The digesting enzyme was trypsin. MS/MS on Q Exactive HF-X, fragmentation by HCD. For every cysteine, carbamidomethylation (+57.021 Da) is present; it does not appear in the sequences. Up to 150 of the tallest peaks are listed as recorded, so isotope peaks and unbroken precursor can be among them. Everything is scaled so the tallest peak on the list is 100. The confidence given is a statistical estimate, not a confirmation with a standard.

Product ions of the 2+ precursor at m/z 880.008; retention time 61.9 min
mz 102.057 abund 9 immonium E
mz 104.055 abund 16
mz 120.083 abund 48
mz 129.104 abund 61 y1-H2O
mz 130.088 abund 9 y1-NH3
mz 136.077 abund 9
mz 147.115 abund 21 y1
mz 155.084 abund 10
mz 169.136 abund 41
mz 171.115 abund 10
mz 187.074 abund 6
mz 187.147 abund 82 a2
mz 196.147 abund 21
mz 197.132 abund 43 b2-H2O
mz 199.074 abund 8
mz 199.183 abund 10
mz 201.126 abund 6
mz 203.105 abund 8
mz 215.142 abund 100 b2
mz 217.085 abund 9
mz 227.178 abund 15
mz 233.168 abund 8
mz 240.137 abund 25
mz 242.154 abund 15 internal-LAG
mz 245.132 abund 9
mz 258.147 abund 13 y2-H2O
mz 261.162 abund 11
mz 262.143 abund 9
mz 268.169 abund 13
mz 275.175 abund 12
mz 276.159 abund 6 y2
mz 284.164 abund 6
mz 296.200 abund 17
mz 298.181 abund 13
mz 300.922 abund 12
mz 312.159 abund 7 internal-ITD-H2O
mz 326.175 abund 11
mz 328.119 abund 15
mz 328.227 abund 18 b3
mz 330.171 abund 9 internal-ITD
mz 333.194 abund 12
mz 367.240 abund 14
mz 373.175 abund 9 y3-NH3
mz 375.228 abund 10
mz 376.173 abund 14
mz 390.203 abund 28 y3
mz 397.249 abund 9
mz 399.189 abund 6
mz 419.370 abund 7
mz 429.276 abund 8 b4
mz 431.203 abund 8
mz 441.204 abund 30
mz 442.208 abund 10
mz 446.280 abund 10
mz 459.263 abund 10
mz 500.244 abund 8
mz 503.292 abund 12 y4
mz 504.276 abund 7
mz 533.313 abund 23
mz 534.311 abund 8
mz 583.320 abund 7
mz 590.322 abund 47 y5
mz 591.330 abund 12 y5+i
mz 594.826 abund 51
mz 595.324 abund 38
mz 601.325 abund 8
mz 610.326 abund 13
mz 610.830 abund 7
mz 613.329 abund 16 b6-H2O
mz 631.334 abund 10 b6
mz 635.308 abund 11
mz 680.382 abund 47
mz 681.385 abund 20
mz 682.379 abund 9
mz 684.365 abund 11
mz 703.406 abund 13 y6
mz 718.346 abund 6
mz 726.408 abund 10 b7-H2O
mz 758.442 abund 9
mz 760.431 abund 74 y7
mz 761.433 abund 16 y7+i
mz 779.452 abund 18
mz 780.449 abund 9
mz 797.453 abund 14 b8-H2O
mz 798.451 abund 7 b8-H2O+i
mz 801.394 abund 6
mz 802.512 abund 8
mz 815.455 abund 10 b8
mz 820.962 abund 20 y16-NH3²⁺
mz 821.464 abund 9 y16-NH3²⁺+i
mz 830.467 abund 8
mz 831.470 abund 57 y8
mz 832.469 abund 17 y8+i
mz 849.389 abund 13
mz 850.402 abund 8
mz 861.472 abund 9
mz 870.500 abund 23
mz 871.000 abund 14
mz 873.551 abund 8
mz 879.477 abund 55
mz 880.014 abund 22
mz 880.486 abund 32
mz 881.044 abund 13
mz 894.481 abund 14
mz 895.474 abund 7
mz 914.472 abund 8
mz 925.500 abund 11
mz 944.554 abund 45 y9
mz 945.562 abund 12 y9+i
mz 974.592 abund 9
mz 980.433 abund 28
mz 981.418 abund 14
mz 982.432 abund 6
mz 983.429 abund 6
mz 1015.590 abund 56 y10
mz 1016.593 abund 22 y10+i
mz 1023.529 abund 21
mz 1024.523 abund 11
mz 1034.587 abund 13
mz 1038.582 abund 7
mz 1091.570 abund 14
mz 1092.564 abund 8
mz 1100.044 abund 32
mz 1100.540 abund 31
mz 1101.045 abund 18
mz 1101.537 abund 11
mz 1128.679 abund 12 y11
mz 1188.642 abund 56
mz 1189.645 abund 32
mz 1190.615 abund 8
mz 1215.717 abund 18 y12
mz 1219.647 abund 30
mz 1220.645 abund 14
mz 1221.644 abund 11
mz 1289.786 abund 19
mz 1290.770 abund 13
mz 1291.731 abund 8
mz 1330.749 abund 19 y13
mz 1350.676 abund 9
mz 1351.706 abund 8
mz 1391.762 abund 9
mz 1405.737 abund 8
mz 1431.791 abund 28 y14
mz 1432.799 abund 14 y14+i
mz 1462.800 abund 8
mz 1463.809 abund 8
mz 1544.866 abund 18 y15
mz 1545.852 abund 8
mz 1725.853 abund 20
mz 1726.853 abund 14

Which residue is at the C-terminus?
K (lysine).

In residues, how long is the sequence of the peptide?
Peptide length = 17 residues.

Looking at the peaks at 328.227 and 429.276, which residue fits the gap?
That is a gap of 101.049, so it matches threonine (T) (residue mass 101.048).

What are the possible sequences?
TIITDSLALAGISINEK
Confidence in the match: 0.99
Competing matches: -